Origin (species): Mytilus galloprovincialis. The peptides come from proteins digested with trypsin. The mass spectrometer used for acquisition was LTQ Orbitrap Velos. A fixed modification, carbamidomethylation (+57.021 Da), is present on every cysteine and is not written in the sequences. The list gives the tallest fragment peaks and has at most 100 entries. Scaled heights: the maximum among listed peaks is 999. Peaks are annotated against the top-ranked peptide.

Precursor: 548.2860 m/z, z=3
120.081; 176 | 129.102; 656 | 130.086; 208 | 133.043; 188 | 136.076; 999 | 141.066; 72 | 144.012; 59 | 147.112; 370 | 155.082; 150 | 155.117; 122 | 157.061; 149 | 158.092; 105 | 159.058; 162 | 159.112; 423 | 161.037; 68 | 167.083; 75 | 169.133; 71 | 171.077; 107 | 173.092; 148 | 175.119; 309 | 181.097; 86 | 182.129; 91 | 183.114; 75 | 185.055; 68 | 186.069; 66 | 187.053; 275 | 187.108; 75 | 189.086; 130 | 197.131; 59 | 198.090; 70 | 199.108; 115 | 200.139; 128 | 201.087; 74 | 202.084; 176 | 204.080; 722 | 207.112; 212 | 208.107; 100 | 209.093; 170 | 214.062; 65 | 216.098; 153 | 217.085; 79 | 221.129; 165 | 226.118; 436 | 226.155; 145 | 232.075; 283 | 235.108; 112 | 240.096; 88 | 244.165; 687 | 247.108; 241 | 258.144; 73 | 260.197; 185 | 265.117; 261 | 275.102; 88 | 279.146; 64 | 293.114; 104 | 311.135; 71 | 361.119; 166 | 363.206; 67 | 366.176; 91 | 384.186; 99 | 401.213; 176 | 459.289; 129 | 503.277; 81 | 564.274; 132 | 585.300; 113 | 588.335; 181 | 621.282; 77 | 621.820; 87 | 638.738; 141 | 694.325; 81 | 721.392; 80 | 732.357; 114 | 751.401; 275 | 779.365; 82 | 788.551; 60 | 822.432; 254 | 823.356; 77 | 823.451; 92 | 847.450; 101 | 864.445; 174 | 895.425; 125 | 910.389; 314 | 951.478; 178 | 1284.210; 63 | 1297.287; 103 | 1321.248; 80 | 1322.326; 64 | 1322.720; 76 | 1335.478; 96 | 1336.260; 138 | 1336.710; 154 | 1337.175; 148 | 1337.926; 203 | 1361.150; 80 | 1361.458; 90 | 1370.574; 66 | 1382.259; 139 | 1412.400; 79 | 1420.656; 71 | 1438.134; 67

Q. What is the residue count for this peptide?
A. The peptide is 14 residues long.

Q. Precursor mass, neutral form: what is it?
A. 1641.836 Da, obtained as 3 × (m/z − 1.00728).

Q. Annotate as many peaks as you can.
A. y1+ = 147.112, y2+ = 260.197, y4+ = 459.289, y5+ = 588.335, y6+ = 751.401, y7+ = 822.432, y8+ = 951.478, y10++ = 621.820, y12++ = 721.392, b2+ = 202.084, b4+ = 401.213, b5+ = 564.274, y1-H2O+ = 129.102, y1-NH3+ = 130.086, b2-NH3+ = 185.055, b4-NH3+ = 384.186, imm Y = 136.076

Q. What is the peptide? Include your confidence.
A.
1. SNKAYKEAYEQALK, probability 99%

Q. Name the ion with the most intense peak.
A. At m/z 136.076: imm Y, corresponding to the immonium ion of tyrosine.

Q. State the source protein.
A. 14-3-3 protein epsilon (MGAL_10B065428, A0A8B6HI14), residues 160 to 173.

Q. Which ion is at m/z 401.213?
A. The ion b4+ gives the peak at m/z 401.213; it corresponds to the first 4 residues (SNKA), charge 1+.

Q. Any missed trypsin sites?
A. Missed cleavages: 2; C-terminal to K3 and K6.